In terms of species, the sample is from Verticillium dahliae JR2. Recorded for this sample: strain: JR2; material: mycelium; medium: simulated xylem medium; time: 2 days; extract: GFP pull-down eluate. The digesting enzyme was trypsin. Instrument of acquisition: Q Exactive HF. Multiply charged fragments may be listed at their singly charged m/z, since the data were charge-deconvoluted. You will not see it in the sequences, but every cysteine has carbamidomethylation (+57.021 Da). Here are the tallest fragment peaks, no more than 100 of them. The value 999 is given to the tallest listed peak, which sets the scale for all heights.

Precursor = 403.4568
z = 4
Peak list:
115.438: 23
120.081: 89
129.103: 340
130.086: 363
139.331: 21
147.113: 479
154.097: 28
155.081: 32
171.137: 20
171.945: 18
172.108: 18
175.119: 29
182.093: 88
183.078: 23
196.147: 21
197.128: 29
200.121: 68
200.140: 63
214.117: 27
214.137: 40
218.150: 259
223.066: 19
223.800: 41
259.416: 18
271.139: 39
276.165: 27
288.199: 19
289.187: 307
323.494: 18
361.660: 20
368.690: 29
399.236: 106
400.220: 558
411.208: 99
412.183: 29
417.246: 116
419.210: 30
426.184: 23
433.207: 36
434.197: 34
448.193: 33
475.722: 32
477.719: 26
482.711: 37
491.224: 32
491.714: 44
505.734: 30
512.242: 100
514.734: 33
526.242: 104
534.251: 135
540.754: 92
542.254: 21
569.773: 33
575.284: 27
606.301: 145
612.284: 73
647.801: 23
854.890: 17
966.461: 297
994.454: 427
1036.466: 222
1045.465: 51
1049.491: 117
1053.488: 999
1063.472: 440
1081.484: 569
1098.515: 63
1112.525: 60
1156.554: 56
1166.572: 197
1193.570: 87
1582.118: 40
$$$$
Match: VNQIGTLTESIQAAK + a calcium ion in place of two protons (+37.947 Da) (site open) [high]
Source protein: Enolase (BJF96_g7533, A0A2J8FR21)
Location: 348-362
Peak identities: 129.103 = y1-H2O, 130.086 = y1-NH3, 147.113 = y1, 200.140 = y2-H2O, 214.117 = b2, 218.150 = y2, 271.139 = internal-QAA, 289.187 = y3, 399.236 = y4-H2O, 400.220 = y4-NH3, 417.246 = y4, 434.197 = y8-H2O 2+, 569.773 = y11-H2O 2+, 966.461 = a9, 994.454 = b9, 1053.488 = a10, 1063.472 = b10-H2O, 1081.484 = b10, 1156.554 = y11